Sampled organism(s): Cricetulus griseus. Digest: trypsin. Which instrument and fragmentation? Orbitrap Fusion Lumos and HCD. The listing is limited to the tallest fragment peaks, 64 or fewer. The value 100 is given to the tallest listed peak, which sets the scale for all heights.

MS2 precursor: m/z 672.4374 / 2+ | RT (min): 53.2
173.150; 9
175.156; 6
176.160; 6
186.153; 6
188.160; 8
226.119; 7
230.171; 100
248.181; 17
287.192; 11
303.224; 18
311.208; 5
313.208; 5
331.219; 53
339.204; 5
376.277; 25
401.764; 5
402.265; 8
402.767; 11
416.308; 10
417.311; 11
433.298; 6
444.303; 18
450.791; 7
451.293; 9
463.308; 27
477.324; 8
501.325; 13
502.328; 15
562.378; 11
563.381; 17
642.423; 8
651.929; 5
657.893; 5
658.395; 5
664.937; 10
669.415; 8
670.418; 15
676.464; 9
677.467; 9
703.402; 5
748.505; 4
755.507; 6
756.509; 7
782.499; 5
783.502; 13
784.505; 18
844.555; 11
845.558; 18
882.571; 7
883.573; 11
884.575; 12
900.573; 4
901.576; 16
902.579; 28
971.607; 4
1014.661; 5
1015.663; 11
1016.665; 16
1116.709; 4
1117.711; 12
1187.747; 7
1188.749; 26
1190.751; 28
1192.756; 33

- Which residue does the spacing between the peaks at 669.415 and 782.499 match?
  The gap amounts to 113.084; the matching residue is leucine or isoleucine (L/I) at residue mass 113.084.

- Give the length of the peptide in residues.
  It contains 9 residues.

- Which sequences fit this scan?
  (+229.16)-TIGPALVSK(+229.16), 99%

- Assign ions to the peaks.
  226.119 int. GPA | 230.171 intact tag | 303.224 a1 | 331.219 b1 | 339.204 int. IGPA | 376.277 y1 | 416.308 a2 | 444.303 b2 | 450.791 y7 2+ | 463.308 y2 | 501.325 b3 | 562.378 y3 | 669.415 b5 | 782.499 b6 | 882.571 y7-H2O | 900.573 y7

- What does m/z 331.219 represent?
  m/z: 331.219 | Ion: b1 | Description: the first residue (T), charge 1+